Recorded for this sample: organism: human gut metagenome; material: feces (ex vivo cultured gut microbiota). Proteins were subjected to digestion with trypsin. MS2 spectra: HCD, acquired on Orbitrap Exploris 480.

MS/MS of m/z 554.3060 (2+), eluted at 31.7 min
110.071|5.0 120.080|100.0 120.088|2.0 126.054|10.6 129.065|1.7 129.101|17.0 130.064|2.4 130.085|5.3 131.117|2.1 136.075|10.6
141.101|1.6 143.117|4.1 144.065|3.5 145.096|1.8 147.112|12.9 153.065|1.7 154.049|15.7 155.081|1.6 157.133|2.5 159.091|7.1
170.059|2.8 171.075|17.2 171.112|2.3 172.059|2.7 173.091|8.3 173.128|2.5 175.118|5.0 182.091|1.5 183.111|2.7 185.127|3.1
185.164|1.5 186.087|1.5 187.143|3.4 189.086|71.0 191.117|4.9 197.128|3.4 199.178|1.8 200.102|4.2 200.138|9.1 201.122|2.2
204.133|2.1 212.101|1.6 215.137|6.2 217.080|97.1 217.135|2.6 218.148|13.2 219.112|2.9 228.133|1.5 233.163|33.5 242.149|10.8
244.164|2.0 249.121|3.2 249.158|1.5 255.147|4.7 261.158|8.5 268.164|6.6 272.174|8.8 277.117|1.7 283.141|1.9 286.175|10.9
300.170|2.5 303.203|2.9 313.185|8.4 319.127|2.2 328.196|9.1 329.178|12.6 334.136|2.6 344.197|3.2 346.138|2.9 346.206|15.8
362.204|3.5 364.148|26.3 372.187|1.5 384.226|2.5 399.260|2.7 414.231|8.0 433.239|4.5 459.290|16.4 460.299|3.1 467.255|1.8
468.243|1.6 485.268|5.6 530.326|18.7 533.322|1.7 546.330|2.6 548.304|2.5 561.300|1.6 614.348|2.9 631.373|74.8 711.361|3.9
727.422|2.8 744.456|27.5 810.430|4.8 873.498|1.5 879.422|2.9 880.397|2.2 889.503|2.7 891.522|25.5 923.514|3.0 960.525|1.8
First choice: SEFITALQAK
Posterior probability: 0.99
Calculated mass: 1106.5972 Da; Precursor mass error: +0.2 ppm; Precursor neutral mass: 1106.597 Da
Marked peaks: imm. F at 120.080 | y1-H2O at 129.101 | y1-NH3 at 130.085 | int. TA-CO at 145.096 | y1 at 147.112 | int. TA-H2O at 155.081 | int. AL-CO at 157.133 | int. TA at 173.091 | int. AL at 185.127 | int. IT-CO at 187.143 | a2 at 189.086 | int. IT-H2O at 197.128 | int. QA at 200.102 | y2-H2O at 200.138 | y2-NH3 at 201.122 | int. IT at 215.137 | b2 at 217.080 | y2 at 218.148 | int. FI-CO at 233.163 | int. LQ at 242.149 | int. EF-CO at 249.121 | int. FI at 261.158 | int. ITA-H2O at 268.164 | int. EF at 277.117 | int. ITA at 286.175 | int. ALQ at 313.185 | y3-H2O at 328.196 | y3-NH3 at 329.178 | int. FIT-H2O at 344.197 | b3-H2O at 346.138 | y3 at 346.206 | int. FIT at 362.204 | b3 at 364.148 | int. ITAL at 399.260 | int. TALQ at 414.231 | int. FITA at 433.239 | y4 at 459.290 | y5 at 530.326 | y6-NH3 at 614.348 | y6 at 631.373 | y7 at 744.456 | y8 at 891.522